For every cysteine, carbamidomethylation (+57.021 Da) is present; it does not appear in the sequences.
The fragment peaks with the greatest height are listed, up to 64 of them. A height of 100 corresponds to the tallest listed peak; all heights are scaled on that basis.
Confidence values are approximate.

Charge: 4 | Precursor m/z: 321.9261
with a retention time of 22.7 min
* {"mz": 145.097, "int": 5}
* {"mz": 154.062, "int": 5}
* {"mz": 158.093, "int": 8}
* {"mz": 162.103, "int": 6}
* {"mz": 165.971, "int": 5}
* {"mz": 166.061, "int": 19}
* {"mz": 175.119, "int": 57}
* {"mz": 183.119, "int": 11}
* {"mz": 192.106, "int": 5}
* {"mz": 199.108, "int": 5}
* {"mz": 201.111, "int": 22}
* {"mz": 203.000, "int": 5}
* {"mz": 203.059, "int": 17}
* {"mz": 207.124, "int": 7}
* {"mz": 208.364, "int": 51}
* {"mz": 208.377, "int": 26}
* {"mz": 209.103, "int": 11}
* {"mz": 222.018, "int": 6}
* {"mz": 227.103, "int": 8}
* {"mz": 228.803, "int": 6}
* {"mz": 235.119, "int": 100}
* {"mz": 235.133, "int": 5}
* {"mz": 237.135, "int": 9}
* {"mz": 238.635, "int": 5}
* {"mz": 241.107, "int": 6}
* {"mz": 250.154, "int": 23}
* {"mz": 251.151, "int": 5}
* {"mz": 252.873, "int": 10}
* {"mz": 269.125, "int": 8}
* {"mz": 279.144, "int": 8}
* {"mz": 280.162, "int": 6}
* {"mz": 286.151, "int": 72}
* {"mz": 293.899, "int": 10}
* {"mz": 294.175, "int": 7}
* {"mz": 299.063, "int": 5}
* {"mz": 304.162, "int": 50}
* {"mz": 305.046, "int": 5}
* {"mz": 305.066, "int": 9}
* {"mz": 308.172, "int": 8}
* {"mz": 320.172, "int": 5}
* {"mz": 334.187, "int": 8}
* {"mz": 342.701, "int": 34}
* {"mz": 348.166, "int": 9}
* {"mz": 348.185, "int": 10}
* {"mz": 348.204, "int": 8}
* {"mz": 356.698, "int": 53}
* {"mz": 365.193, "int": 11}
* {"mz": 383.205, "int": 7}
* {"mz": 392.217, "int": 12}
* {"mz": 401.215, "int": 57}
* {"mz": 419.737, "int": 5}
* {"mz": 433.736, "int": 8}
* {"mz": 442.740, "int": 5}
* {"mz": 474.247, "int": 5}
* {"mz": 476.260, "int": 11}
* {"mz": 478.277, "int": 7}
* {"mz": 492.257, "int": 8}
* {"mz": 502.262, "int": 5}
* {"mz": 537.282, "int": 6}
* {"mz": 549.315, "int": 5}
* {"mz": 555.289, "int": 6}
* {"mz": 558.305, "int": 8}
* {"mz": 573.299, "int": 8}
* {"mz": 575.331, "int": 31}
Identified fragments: {"y1-17": 158.093, "y1": 175.119, "y3-18(2+)": 192.106, "internal TP": 199.108, "y3(2+)": 201.111, "a2": 207.124, "internal HA": 209.103, "internal PE": 227.103, "b2": 235.119, "internal VH": 237.135, "b4(2+)": 238.635, "internal HL": 251.151, "y2-18": 286.151, "y2": 304.162, "internal VHA": 308.172, "b6-17(2+)": 348.185, "b3": 348.204, "b6(2+)": 356.698, "internal QVH": 365.193, "y3-18": 383.205, "b7(2+)": 392.217, "y3": 401.215, "b8-18(2+)": 433.736, "b8(2+)": 442.740, "b4": 476.260, "internal HLQV": 478.277, "y4": 502.262, "y5-18": 555.289, "b5-17": 558.305, "y5": 573.299, "b5": 575.331}
Candidate peptides:
* PHLQVHATPER (confidence 0.99)
Formula: C56H89N19O16; Theoretical neutral mass: 1283.6735 Da; Intensity explained: 64%; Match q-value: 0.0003; From protein: Inter alpha-trypsin inhibitor, heavy chain 4 (Itih4, A6X935); Position in protein: 802-812; Organism: Mus musculus

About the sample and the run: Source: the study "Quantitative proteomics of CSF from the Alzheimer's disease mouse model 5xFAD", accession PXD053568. This sample is of Mus musculus origin. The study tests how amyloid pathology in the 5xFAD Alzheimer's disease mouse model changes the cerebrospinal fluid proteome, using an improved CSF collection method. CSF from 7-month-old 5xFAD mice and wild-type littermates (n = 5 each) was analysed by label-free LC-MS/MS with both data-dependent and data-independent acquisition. Proteins were cut into peptides with trypsin. Fragment spectra were generated by HCD and measured on Q Exactive HF.